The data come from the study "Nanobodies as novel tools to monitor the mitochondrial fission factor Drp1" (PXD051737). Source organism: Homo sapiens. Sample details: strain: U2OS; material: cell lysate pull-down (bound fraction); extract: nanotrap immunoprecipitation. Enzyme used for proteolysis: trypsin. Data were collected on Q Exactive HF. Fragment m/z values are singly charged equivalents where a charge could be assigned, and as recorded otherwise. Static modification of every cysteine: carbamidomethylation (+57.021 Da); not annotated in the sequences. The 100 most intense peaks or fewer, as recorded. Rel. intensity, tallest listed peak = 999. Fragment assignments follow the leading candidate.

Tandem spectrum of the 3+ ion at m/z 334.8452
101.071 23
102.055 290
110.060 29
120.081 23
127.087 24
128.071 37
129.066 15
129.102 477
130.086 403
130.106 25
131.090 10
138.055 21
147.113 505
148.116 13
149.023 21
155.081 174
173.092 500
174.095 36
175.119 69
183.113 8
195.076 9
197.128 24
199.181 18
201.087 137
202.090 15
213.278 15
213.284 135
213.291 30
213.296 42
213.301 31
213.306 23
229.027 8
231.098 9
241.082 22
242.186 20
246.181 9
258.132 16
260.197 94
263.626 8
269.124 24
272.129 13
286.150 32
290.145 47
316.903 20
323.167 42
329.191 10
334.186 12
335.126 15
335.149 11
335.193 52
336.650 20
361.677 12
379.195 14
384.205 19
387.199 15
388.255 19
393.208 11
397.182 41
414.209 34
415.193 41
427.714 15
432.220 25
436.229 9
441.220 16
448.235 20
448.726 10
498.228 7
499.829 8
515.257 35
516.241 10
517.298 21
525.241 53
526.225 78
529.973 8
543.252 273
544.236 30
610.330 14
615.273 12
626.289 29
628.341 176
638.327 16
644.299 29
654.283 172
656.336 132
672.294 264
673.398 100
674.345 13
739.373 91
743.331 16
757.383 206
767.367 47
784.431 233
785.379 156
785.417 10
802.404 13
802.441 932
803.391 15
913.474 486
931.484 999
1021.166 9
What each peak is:
- 147.113: y1
- 260.197: y2
- 388.255: y3
- 517.298: y4
- 673.398: y5
- 802.441: y6
- 931.484: y7
- 201.087: b2
- 615.273: b5
- 743.331: b6
- 129.102: y1-H2O
- 130.086: y1-NH3
- 242.186: y2-H2O
- 784.431: y6-H2O
- 785.417: y6-NH3
- 393.208: y6-NH3²⁺
- 913.474: y7-H2O
- 173.092: a2
- 286.150: int. ER
- 397.182: int. EER-H2O
- 414.209: int. REQ
- 415.193: int. EER
- 543.252: int. EREQ
- 544.236: int. EERE
- 101.071: immonium Q
- 102.055: immonium E
- 130.106: y1-H2O M+1
- 131.090: y1-NH3 M+1
- 148.116: y1 M+1
- 174.095: a2 M+1
- 202.090: b2 M+1
Possible sequences:
* AEEREQIK (very high)
Modified residues: none
Molecular formula: C41H71N13O16
Monoisotopic mass: 1001.5142 Da
Precursor mass error: -0.4 ppm
Backbone bonds with an ion: 7 of 7
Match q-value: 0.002
Observed mass: 1001.514 Da
Residues the ladder does not order: none